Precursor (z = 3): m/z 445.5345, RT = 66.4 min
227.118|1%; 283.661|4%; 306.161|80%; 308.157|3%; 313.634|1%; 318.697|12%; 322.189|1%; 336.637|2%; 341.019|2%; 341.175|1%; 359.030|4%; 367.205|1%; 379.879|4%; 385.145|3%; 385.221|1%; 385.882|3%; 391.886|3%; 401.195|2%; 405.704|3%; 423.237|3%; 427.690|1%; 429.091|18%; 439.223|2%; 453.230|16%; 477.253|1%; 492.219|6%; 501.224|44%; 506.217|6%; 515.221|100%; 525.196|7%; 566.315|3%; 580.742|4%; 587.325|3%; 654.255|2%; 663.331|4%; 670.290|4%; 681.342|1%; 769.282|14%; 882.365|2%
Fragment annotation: 306.161 y2 +MR; 453.230 y3 +F; 227.118 y3(2+); 566.315 y4 +L; 283.661 y4(2+); 663.331 y5 +D(-h2o); 405.704 y6(2+) +F; 525.196 b4; 336.637 b5(2+) +F; 769.282 b6 +D(-h2o); 385.145 b6(2+); 882.365 b7 +L; 515.221 b8(2+) +F; 580.742 b9(2+) +M; 654.255 b5-H2O; 506.217 b8-H2O(2+)
Shortlist:
#1 HEEEFD(-h2o)LFMR | 80%
#2 something unlisted | 20%
Observed mass: 1333.582 Da

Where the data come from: Taxonomy: Mus musculus. Protease used: trypsin. For these measurements the instrument was Orbitrap Fusion Lumos and fragmentation was done by CID.